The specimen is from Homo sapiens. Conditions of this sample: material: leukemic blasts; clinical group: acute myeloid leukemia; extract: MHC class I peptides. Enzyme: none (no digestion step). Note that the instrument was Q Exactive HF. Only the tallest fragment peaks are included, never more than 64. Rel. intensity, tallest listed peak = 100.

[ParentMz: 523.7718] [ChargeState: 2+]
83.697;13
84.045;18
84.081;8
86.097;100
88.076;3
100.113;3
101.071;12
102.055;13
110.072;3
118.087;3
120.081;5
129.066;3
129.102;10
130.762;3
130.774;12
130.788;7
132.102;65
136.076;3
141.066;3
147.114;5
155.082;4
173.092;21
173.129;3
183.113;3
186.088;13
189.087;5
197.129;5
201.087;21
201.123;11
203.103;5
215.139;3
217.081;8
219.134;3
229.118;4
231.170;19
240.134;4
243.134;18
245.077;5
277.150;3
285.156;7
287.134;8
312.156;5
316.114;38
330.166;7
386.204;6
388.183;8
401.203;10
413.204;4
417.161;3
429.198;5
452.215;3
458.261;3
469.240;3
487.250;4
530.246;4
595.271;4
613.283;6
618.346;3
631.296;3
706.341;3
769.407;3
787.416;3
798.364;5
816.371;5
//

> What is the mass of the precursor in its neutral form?
The neutral mass is 1045.529 Da, from (m/z − 1.00728) × 2.

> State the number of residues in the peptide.
The peptide has 10 residues.

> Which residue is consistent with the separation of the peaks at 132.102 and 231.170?
The observed gap, 99.068, agrees with the residue mass of valine (V), 99.068.

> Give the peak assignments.
132.102 -> y1 +L | 231.170 -> y2 +V | 618.346 -> y6 | 201.087 -> b2 +AE | 316.114 -> b3 +D | 429.198 -> b4 +I | 530.246 -> b5 +T | 631.296 -> b6 +T | 816.371 -> b8 +GQ | 613.283 -> b6-H2O | 798.364 -> b8-H2O | 173.092 -> a2 | 401.203 -> a4 | 186.088 -> internal GQ | 197.129 -> internal IT-H2O | 201.123 -> internal DI-CO | 203.103 -> internal TT | 215.139 -> internal IT | 217.081 -> internal ED-CO | 229.118 -> internal DI | 245.077 -> internal ED | 285.156 -> internal GQV | 287.134 -> internal TGQ | 312.156 -> internal DIT-H2O | 330.166 -> internal DIT | 386.204 -> internal TGQV | 388.183 -> internal TTGQ | 84.045 -> imm E-H2O | 86.097 -> imm L/I | 101.071 -> imm Q | 102.055 -> imm E

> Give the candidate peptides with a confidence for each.
AEDITTGQVL
How sure: 0.99

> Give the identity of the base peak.
Ion: imm L/I. m/z: 86.097. Corresponds to the immonium ion of leucine or isoleucine.